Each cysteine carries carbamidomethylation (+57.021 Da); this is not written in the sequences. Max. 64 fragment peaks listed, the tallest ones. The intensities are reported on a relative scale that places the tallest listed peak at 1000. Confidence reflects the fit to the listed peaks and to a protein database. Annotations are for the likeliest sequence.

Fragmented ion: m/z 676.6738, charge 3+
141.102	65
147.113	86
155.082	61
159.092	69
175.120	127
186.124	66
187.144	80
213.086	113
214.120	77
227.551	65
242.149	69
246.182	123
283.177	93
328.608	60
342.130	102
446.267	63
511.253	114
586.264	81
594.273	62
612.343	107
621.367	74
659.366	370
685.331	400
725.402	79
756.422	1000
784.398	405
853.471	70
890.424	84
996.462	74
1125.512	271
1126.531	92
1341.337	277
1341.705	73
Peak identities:
147.113 y1
155.082 PG internal
213.086 PD internal
214.120 GGV internal
246.182 y2
342.130 PDE internal
446.267 y4
511.253 PGGVAE internal
586.264 b5
659.366 y7
685.331 b6
756.422 y8
784.398 b7
996.462 b9
1125.512 b10
Leading candidate: VEYGHVVPDEFPGGVAEVK 99%
Molecular formula: C93H138N22O29; Error: -0.2 ppm; Explained intensity: 67%; Bond coverage: 10 of 18

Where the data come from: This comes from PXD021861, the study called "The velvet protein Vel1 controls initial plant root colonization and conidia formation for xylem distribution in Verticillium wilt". Taxon: Verticillium dahliae JR2. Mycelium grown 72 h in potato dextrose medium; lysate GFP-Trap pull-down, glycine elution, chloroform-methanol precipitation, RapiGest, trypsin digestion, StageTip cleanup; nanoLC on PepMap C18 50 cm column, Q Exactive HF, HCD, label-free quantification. The sample: strain: JR2; material: mycelium; medium: potato dextrose medium; time: 72 h growth; extract: GFP-Trap affinity pull-down. The proteins underwent trypsin digestion. Instrument for these spectra: Q Exactive HF. Fragment peaks have been charge-reduced to 1+ wherever their charge could be determined.